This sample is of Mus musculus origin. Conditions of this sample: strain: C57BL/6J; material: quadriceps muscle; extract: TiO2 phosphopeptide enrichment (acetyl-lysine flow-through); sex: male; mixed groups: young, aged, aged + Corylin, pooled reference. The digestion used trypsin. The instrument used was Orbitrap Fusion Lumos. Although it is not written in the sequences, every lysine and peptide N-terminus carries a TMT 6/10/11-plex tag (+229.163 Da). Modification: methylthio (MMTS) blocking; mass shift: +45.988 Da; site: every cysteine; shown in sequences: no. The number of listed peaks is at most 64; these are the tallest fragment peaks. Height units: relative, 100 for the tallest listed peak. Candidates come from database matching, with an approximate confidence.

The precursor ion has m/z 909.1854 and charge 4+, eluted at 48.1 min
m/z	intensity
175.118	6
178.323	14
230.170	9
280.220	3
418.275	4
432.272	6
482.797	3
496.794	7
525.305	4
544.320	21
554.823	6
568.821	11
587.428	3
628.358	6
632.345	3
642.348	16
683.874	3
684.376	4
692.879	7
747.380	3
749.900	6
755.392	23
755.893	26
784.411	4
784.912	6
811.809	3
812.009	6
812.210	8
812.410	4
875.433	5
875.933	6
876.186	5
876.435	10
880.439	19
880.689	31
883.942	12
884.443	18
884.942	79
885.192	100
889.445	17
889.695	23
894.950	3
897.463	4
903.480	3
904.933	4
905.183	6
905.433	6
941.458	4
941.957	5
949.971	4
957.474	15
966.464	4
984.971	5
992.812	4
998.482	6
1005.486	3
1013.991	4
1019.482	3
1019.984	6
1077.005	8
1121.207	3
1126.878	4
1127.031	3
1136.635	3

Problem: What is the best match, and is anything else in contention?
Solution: KFEEGSFTNS[+79.9663]SDQEPEGLRPSGGDVQAAR (prob. 0.95)

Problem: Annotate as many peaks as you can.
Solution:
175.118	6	y1
178.323	14	unassigned
230.170	9	intact tag
280.220	3	unassigned
418.275	4	unassigned
432.272	6	b3^2
482.797	3	unassigned
496.794	7	b4^2
525.305	4	b5^2
544.320	21	y5
554.823	6	unassigned
568.821	11	b6^2
587.428	3	b1
628.358	6	unassigned
632.345	3	unassigned
642.348	16	unassigned
683.874	3	b8-H2O^2
684.376	4	b8-H2O^2 13C
692.879	7	b8^2
747.380	3	unassigned
749.900	6	b9^2
755.392	23	y15^2
755.893	26	y15^2 13C
784.411	4	b10-H3PO4^2
784.912	6	b10-H3PO4^2 13C
811.809	3	unassigned
812.009	6	unassigned
812.210	8	unassigned
812.410	4	unassigned
875.433	5	y17-NH3^2
875.933	6	y17-NH3^2 13C
876.186	5	unassigned
876.435	10	y17-NH3^2 13C2
880.439	19	unassigned
880.689	31	unassigned
883.942	12	y17^2
884.443	18	y17^2 13C
884.942	79	unassigned
885.192	100	unassigned
889.445	17	unassigned
889.695	23	unassigned
894.950	3	unassigned
897.463	4	unassigned
903.480	3	unassigned
904.933	4	precursor-NH3^4
905.183	6	precursor-NH3^4 13C
905.433	6	precursor-NH3^4 13C2
941.458	4	y18^2
941.957	5	y18^2 13C
949.971	4	unassigned
957.474	15	y10
966.464	4	unassigned
984.971	5	y19^2
992.812	4	unassigned
998.482	6	unassigned
1005.486	3	unassigned
1013.991	4	b14-H3PO4^2
1019.482	3	y20-H3PO4^2
1019.984	6	y20-H3PO4^2 13C
1077.005	8	unassigned
1121.207	3	unassigned
1126.878	4	unassigned
1127.031	3	b16-H3PO4^2
1136.635	3	b6